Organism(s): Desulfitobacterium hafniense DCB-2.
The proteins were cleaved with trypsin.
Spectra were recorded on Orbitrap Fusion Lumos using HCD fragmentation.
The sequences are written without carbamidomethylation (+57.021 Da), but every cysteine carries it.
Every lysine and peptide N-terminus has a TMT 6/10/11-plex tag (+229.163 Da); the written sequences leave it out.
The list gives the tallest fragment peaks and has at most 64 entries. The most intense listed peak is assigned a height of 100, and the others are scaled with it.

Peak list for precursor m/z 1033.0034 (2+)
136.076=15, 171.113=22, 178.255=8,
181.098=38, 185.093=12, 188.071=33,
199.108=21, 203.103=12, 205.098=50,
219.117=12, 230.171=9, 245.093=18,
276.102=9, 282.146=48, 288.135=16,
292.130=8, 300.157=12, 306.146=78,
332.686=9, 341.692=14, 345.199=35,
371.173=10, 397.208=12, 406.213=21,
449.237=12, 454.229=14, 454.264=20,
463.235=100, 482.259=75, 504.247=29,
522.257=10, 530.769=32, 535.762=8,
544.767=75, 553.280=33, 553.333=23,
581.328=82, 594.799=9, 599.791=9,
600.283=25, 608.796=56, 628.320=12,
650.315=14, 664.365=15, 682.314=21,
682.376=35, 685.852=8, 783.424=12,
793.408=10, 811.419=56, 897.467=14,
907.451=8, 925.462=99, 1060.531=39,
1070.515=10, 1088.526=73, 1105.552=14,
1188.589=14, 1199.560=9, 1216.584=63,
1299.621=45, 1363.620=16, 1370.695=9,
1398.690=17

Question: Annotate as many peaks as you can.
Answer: y1 205.098, y2 306.146, y4 504.247, b1 345.199, b2 482.259, b3 581.328, b4 682.376, b5 811.419, b6 925.462, b7 1088.526, b7(2+) 544.767, b8 1216.584, b8(2+) 608.796, b9 1363.620, b9(2+) 682.314, y2-18 288.135, b4-18 664.365, b5-18 793.408, b6-18 907.451, b7-18 1070.515, b7-18(2+) 535.762, b8-17 1199.560, b8-18(2+) 599.791, b8-17(2+) 600.283, b9-64 1299.621, b10-64 1398.690, a2 454.264, a3 553.333, a5 783.424, a6 897.467, a7 1060.531, a8 1188.589, int PT-28 171.113, int PT-18 181.098, int TT-18 185.093, int PT 199.108, int TT 203.103, int QM(ox) 276.102, int PTT-18 282.146, int YQ 292.130, int PTT 300.157, immonium Y 136.076, cleaved tag 230.171

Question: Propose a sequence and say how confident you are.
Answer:
#1 DHVTENYQM(ox)VVPTTW: confident

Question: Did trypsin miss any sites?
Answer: No missed sites.

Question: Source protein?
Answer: Hydrogen:quinone oxidoreductase (Dhaf_2742, B8FWF6), residues 441 to 455.

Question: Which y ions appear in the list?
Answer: y1, y2 and y4.

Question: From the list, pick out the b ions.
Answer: b1, b2, b3, b4, b5, b6, b7, b8 and b9.